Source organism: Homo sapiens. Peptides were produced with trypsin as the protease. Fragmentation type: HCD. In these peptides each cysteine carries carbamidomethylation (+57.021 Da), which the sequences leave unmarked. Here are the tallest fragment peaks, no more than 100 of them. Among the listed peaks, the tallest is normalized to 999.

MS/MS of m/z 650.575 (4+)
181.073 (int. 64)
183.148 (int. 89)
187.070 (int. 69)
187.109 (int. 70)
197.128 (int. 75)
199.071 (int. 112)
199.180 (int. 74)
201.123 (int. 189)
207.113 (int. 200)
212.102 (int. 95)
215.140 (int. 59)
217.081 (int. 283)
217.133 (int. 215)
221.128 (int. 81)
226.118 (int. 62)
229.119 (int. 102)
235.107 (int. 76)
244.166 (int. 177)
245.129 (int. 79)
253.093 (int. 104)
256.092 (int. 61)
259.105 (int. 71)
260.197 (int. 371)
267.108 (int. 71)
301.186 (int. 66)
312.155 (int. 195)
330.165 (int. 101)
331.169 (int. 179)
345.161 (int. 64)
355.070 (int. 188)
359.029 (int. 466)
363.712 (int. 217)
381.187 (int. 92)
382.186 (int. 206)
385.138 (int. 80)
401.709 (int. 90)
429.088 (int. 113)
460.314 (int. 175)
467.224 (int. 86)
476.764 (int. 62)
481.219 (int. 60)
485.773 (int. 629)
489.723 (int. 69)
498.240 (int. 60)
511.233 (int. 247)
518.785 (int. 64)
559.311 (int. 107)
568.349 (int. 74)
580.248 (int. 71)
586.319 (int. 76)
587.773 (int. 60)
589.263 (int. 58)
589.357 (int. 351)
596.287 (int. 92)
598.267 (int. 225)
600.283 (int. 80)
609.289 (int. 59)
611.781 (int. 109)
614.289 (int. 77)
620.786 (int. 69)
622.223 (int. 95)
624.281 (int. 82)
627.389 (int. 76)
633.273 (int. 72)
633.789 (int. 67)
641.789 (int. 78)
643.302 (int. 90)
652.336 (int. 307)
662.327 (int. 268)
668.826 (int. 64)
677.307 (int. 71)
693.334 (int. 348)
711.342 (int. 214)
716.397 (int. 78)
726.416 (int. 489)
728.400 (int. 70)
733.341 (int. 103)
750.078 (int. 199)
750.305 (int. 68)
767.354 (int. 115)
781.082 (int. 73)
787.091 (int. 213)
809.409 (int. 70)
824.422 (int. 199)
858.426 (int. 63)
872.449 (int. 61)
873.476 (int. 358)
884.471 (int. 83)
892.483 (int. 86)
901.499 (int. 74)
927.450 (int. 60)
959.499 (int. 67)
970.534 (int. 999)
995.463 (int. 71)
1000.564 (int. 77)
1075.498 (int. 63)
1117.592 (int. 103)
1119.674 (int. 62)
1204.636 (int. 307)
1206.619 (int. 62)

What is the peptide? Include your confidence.
[Carbamyl]-QSQHDKIDASELSFPFHESILK (99%)

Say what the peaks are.
260.197 = y2, 460.314 = y4, 589.357 = y5, 726.416 = y6, 363.712 = y6^2+, 873.476 = y7, 970.534 = y8, 485.773 = y8^2+, 1117.592 = y9, 559.311 = y9^2+, 1204.636 = y10, 259.105 = b2, 767.354 = b6, 995.463 = b8, 498.240 = b8^2+, 641.789 = b11^2+, 476.764 = y8-H2O^2+, 622.223 = b5-NH3, 489.723 = b8-NH3^2+, 633.273 = b11-NH3^2+, 733.341 = b13-NH3^2+, 312.155 = internal-SEL-H2O, 330.165 = internal-SEL, 381.187 = internal-HDK, 382.186 = internal-PFH, 467.224 = internal-HESI, 511.233 = internal-PFHE, 598.267 = internal-PFHES

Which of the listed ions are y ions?
y2, y4, y5, y6, y7, y8, y9 and y10.

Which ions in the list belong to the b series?
b2, b6, b8 and b11.

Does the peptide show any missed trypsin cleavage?
Uncut after K6; total 1.